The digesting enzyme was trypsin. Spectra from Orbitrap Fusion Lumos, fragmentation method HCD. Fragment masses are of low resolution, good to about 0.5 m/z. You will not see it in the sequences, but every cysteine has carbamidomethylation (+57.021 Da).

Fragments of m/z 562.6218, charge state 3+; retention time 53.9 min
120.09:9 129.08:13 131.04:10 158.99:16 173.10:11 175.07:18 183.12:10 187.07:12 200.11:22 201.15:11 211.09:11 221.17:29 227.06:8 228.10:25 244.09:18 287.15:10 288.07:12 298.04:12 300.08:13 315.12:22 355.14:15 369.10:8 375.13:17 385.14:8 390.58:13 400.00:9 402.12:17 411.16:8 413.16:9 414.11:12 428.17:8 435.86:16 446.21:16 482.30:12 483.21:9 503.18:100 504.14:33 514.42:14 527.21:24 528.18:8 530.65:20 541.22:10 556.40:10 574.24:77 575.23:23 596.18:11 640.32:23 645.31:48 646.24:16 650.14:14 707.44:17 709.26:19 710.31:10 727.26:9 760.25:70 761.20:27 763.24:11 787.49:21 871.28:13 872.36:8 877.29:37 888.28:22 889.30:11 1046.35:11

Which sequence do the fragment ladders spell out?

Neutral mass 1684.844 Da (precursor m/z 562.6218, 3+).

y ladder, read from the C-terminal end, beginning with water plus a proton (19.018):
y1 175.07: +156.05 = R
y3 375.13: +200.06 = a gap, perhaps A + E, or L/I + S, or T + V
y4 446.21: +71.08 = A
y5 503.18: +56.97 = G
y6 574.24: +71.06 = A
y7 645.31: +71.07 = A
y8 760.25: +114.94 = D
y9 888.28: +128.03 = K/Q
y11 1046.35: +158.07 = a gap, perhaps A + S, or G + T
Remainder from the last y ion to MH+: 639.50 = a stretch that the mass alone does not identify

b series, read from the N-terminus, beginning at a proton (1.007):
b2 228.10: +227.09 = a gap, perhaps A + R, or K/Q + V, or L/I + N
b? 414.11: +186.01 = a gap, perhaps W, or A + D, or E + G, or S + V
b? 527.21: +113.10 = L/I
b? 640.32: +113.11 = L/I
b? 727.26: +86.94 = S

Across the two ladders, b 727.26 to the complement of y 888.28: 71.32 = A

Putting the steps together: <gap 227.09><gap 186.01>LLSA(K/Q)DAAGA<gap 200.06>R. This is not a full sequence. L stands for leucine or isoleucine, which have the same mass.

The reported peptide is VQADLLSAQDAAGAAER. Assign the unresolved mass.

The gap of 227.09 is VQ, calculated 227.127.
The gap of 186.01 is AD, calculated 186.064.
The gap of 200.06 is AE, calculated 200.080.
Calculated mass 1684.838 Da; observed 1684.844 Da.

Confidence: 99%
Fragment matches: [(175.07, "y1"), (200.11, "a2"), (211.09, "b2-NH3"), (228.10, "b2"), (375.13, "y3"), (414.11, "b4"), (428.17, "y4-H2O"), (446.21, "y4"), (503.18, "y5"), (504.14, "y5 iso1"), (527.21, "b5"), (528.18, "b5 iso1"), (574.24, "y6"), (575.23, "y6 iso1"), (640.32, "b6"), (645.31, "y7"), (646.24, "y7 iso1"), (727.26, "b7"), (760.25, "y8"), (761.20, "y8 iso1"), (871.28, "y9-NH3"), (872.36, "y9-NH3 iso1"), (888.28, "y9"), (889.30, "y9 iso1"), (1046.35, "y11")]